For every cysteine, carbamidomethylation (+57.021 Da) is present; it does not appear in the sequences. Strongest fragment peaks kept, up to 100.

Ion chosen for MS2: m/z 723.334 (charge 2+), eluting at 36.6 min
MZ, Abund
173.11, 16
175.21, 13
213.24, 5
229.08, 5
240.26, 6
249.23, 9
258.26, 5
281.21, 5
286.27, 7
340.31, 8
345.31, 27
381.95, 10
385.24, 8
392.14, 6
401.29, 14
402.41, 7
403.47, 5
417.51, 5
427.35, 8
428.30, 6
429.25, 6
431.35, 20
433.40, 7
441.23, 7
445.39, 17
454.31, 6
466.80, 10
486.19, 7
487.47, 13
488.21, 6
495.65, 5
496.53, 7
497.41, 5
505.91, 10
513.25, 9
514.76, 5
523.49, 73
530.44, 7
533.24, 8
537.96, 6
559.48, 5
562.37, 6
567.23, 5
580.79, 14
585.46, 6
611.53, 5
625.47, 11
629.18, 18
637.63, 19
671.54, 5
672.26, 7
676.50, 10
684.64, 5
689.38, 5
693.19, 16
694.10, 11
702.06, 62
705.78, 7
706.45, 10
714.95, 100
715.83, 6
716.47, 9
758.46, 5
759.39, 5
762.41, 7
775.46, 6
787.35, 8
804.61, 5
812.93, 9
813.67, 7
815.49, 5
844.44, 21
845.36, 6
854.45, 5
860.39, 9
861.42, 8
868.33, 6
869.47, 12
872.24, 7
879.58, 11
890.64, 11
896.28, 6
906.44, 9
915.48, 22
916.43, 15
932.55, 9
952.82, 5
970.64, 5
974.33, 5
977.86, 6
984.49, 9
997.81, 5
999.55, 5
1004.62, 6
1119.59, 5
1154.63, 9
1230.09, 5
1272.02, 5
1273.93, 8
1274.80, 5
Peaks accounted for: y9 2+ = 523.49 | y8-NH3 = 915.48 | y7-NH3 = 844.44 | y7 2+ = 431.35 | y11 2+ = 637.63 | y3 = 445.39 | b1 = 173.11 | y8-NH3 isotope = 916.43 | y10 2+ = 580.79 | b3 = 401.29 | y1 = 175.21 | y8 2+ = 466.80 | y8 = 932.55 | y3-H2O = 427.35 | y6-NH3 = 787.35 | b2 = 286.27 | b5 = 585.46 | y7-NH3 isotope = 845.36 | b5-H2O = 567.23 | a2 = 258.26 | y5 = 689.38
Potential peptides:
1) [+43.0058]-ELDIAGDEDNRR (90%)
Elemental formula: C56H92N20O25
Theoretical neutral mass: 1444.6542 Da
Explained intensity: 30%
Backbone bonds with an ion: 8 of 11
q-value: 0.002
From protein: SH3 domain-binding glutamic acid-rich protein (SH3BGR, P55822)

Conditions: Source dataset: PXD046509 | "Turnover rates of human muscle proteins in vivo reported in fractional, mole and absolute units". This sample is of Homo sapiens origin. Muscle homogenised in Triton buffer, soluble fraction FASP trypsin digested, spiked with yeast ADH1; nanoLC C18 90 min gradient, data-dependent HCD MS/MS on Orbitrap Fusion. The sample: material: vastus lateralis muscle; clinical group: healthy, physically active; treatment: daily deuterium oxide (D2O) intake; time: day 8 of D2O intake. Digestion was done with trypsin. Fragmentation was carried out by HCD, with Q Exactive HF as the instrument. Fragment m/z values are accurate only to about 0.5.